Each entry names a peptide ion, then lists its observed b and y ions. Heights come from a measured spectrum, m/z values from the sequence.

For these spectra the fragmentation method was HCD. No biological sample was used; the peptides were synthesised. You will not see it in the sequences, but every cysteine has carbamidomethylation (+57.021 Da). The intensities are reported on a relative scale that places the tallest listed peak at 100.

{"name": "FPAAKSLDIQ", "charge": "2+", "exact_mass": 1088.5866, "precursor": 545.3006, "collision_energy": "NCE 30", "mz": [147.076, 245.128, 260.160, 316.166, 387.203, 415.724, 471.766, 472.266, 515.298, 703.398, 715.414, 774.436, 830.441, 845.473, 942.525, 943.525], "height": [99, 20, 16, 6, 3, 12, 100, 37, 6, 8, 4, 16, 23, 37, 13, 32], "annotation": ["y1", "b2", "y2", "b3", "b4", "b8++", "y9++", "b9++", "b5", "y6", "b7", "y7", "b8", "y8", "y9", "b9"]}

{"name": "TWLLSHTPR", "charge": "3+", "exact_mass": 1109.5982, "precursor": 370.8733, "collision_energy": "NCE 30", "mz": [175.119, 255.643, 272.172, 288.134, 299.159, 355.701, 373.219, 412.243, 505.283, 510.278, 597.310, 710.394, 823.478], "height": [12, 32, 48, 20, 48, 29, 36, 27, 3, 24, 100, 42, 8], "annotation": ["y1", "y4++", "y2", "b2", "y5++", "y6++", "y3", "y7++", "y8++", "y4", "y5", "y6", "y7"]}

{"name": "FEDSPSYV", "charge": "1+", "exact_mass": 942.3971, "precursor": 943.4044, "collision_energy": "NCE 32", "mz": [277.118, 281.150, 368.182, 392.145, 465.234, 479.177, 552.266, 576.230, 663.262, 826.325], "height": [31, 50, 11, 24, 100, 20, 6, 7, 6, 5], "annotation": ["b2", "y2", "y3", "b3", "y4", "b4", "y5", "b5", "b6", "b7"]}

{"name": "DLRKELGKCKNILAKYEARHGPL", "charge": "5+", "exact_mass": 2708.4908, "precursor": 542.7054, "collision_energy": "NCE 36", "mz": [132.102, 229.118, 229.155, 257.161, 286.176, 321.682, 325.690, 378.224, 381.209, 385.219, 390.212, 406.735, 410.233, 418.903, 423.235, 448.247, 456.598, 470.782, 471.743, 485.942, 494.612, 513.314, 523.636, 535.791, 537.311, 547.315, 550.798, 571.309, 579.336, 590.014, 590.654, 614.845, 627.851, 633.352, 642.357, 644.368, 650.373, 652.360, 671.867, 684.393, 687.382, 690.054, 728.409, 741.415, 755.441, 779.416, 784.951, 812.462, 820.469, 885.478, 940.557, 942.479, 1070.574, 1141.611], "height": [20, 5, 77, 2, 24, 27, 29, 18, 5, 11, 3, 2, 23, 7, 15, 43, 5, 24, 25, 38, 6, 16, 24, 43, 13, 6, 10, 100, 9, 6, 7, 28, 62, 9, 19, 7, 31, 18, 19, 20, 3, 4, 17, 8, 6, 25, 5, 7, 7, 6, 4, 32, 3, 2], "annotation": ["y1", "b2", "y2", "b4++", "y3", "b5++", "y6++", "b6++", "y10+++", "b3", "y7++", "b7++", "b10+++", "y11+++", "y4", "b11+++", "y12+++", "b8++", "y8++", "b12+++", "y13+++", "b4", "b13+++", "y9++", "y14+++", "b14+++", "b9++", "y10++", "y5", "b15+++", "y15+++", "b10++", "y11++", "y16+++", "b5", "b16+++", "y6", "y17+++", "b11++", "y12++", "b17+++", "y18+++", "b12++", "y13++", "b6", "y7", "b13++", "b7", "b14++", "y15++", "b8", "y8", "y9", "y10"]}

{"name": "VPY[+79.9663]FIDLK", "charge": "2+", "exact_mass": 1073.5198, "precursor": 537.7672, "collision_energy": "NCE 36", "mz": [147.113, 197.128, 260.197, 375.224, 440.158, 488.233, 488.308, 587.227, 635.376, 700.311, 815.338, 878.406, 975.459], "height": [58, 7, 100, 9, 12, 59, 3, 10, 9, 5, 18, 14, 16], "annotation": ["y1", "b2", "y2", "y3", "b3", "y7++", "y4", "b4", "y5", "b5", "b6", "y6", "y7"]}

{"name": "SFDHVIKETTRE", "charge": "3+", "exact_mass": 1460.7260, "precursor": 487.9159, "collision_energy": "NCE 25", "mz": [235.108, 382.201, 405.209, 438.743, 478.745, 506.257, 556.807, 586.262, 614.320, 635.299, 687.854, 699.346, 763.394, 876.479], "height": [9, 14, 5, 5, 14, 23, 23, 18, 100, 32, 14, 18, 9, 5], "annotation": ["b2", "y6++", "y3", "y7++", "b8++", "y4", "y9++", "b5", "y10++", "y5", "y11++", "b6", "y6", "y7"]}

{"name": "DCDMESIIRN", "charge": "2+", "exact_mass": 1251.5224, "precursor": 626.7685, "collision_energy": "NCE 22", "mz": [133.061, 276.065, 289.162, 391.092, 402.246, 515.330, 522.132, 560.742, 569.255, 602.362, 651.175, 731.405, 738.207, 851.291, 862.445, 964.375, 977.472, 1120.476], "height": [78, 83, 94, 100, 78, 28, 33, 72, 11, 94, 33, 89, 17, 17, 44, 17, 94, 17], "annotation": ["y1", "b2", "y2", "b3", "y3", "y4", "b4", "b9++", "y9++", "y5", "b5", "y6", "b6", "b7", "y7", "b8", "y8", "b9"]}

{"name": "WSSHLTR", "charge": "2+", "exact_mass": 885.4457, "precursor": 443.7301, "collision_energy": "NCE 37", "mz": [175.119, 263.658, 274.119, 276.167, 307.174, 350.690, 389.251, 526.310, 613.342, 700.374], "height": [62, 48, 3, 46, 15, 9, 78, 34, 62, 100], "annotation": ["y1", "y4++", "b2", "y2", "y5++", "y6++", "y3", "y4", "y5", "y6"]}

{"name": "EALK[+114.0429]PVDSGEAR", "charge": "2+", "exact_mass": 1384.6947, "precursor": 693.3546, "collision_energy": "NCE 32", "mz": [175.119, 201.087, 246.156, 314.171, 415.704, 519.252, 536.773, 556.309, 634.279, 733.348, 830.400, 1072.538, 1185.622], "height": [2, 5, 3, 1, 1, 10, 8, 3, 4, 3, 100, 6, 1], "annotation": ["y1", "b2", "y2", "b3", "y8++", "y5", "y9++", "b4", "y6", "y7", "y8", "y9", "y10"]}

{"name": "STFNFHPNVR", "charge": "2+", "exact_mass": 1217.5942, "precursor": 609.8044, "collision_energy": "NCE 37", "mz": [175.119, 189.087, 274.187, 311.675, 336.155, 388.230, 442.230, 450.198, 485.283, 566.288, 597.267, 622.342, 769.410, 831.378, 883.453, 1030.522], "height": [34, 9, 3, 6, 2, 3, 3, 4, 100, 2, 3, 37, 23, 3, 26, 14], "annotation": ["y1", "b2", "y2", "y5++", "b3", "y3", "y7++", "b4", "y4", "y9++", "b5", "y5", "y6", "b7", "y7", "y8"]}

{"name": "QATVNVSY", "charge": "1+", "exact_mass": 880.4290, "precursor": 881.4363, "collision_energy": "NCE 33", "mz": [200.103, 269.113, 301.151, 368.182, 400.219, 514.262, 613.330, 682.341, 700.362], "height": [69, 27, 100, 12, 34, 42, 16, 16, 8], "annotation": ["b2", "y2", "b3", "y3", "b4", "b5", "b6", "y6", "b7"]}

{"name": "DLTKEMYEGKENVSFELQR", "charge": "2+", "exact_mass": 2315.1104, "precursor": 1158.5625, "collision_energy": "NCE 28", "mz": [175.119, 330.166, 416.262, 587.304, 718.344, 779.405, 881.407, 992.516, 993.983, 1010.450, 1044.507, 1101.049, 1121.559, 1195.566, 1306.675, 1435.718], "height": [50, 25, 50, 100, 50, 100, 25, 50, 50, 50, 50, 75, 75, 25, 75, 25], "annotation": ["y1", "b3", "y3", "b5", "b6", "y6", "b7", "y8", "y16++", "b8", "y17++", "y18++", "y9", "b10", "y11", "y12"]}

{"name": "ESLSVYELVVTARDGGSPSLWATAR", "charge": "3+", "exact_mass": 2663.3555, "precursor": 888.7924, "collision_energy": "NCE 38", "mz": [175.119, 217.082, 246.156, 347.204, 417.198, 418.241, 516.266, 604.320, 679.330, 687.350, 717.404, 722.868, 773.392, 804.436, 822.926, 872.460, 901.489, 929.003, 988.521, 993.524, 1045.542, 1075.055, 1102.564, 1124.590, 1159.587, 1168.106, 1217.591, 1220.641, 1224.648, 1545.777], "height": [67, 36, 9, 8, 7, 13, 3, 20, 4, 8, 7, 8, 20, 5, 37, 35, 28, 40, 7, 39, 7, 100, 53, 28, 6, 35, 23, 3, 5, 4], "annotation": ["y1", "b2", "y2", "y3", "b4", "y4", "b5", "y5", "b6", "y13++", "y6", "y14++", "y15++", "y7", "y16++", "y17++", "y8", "y18++", "y9", "y19++", "y10", "y20++", "y11", "y21++", "b22++", "y22++", "y12", "b11", "y23++", "y15"]}

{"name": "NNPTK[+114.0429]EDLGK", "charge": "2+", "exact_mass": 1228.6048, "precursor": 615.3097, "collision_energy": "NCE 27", "mz": [147.113, 204.134, 229.093, 317.218, 326.146, 432.245, 501.267, 558.288, 561.288, 669.331, 798.374, 803.426, 904.473, 913.401, 1001.526, 1026.485, 1083.506], "height": [3, 10, 36, 11, 2, 3, 90, 22, 13, 2, 4, 7, 7, 3, 100, 3, 1], "annotation": ["y1", "y2", "b2", "y3", "b3", "y4", "y8++", "y9++", "y5", "b5", "b6", "y6", "y7", "b7", "y8", "b8", "b9"]}